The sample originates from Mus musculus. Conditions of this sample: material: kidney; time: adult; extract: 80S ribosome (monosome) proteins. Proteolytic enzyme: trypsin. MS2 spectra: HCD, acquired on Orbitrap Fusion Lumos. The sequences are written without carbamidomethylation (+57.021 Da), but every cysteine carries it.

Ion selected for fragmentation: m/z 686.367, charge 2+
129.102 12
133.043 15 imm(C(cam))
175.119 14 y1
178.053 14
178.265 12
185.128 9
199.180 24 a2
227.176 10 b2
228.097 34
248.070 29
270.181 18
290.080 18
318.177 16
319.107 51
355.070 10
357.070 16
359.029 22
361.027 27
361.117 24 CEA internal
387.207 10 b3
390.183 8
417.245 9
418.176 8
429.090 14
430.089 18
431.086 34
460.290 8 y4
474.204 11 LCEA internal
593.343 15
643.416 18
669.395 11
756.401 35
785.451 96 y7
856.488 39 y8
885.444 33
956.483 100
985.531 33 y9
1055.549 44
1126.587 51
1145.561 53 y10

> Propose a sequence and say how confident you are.
ILCEAPVESVVR
P(correct): 99%
Likely interfering peptide: SCAVAEYGVYVR/2 at m/z 687.33, with 248.070: b2, 319.107: b3, 418.176: b4, 593.343: y5, 756.401: y6, 885.444: y7, 956.483: y8, 1055.549: y9, 1126.587: y10